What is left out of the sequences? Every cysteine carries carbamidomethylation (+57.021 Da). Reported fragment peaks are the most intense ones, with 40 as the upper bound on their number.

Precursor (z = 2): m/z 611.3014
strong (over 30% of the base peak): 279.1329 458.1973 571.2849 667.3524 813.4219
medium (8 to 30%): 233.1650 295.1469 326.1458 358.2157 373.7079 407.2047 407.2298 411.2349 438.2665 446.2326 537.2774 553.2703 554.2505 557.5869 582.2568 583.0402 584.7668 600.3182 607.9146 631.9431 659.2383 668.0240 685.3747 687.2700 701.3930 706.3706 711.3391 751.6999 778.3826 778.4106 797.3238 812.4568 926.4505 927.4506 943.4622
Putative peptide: NTQNLLQMPY (65%)
Peak labels:
279.1329 y2
326.1458 b3-18
458.1973 b4
553.2703 b5-18
554.2505 b5-17
571.2849 b5
667.3524 b6-17
926.4505 b8-17
927.4506 b8-17+i
943.4622 b8

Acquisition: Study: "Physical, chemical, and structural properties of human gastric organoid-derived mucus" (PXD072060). Organisms in this study: Homo sapiens and Sus scrofa domesticus. The sample: material: bioengineered gastric mucus (organoid air-liquid interface monolayer); strain: gastric organoid. The enzyme used for digestion was trypsin. MS/MS acquired on Bruker Daltonics timsTOF series.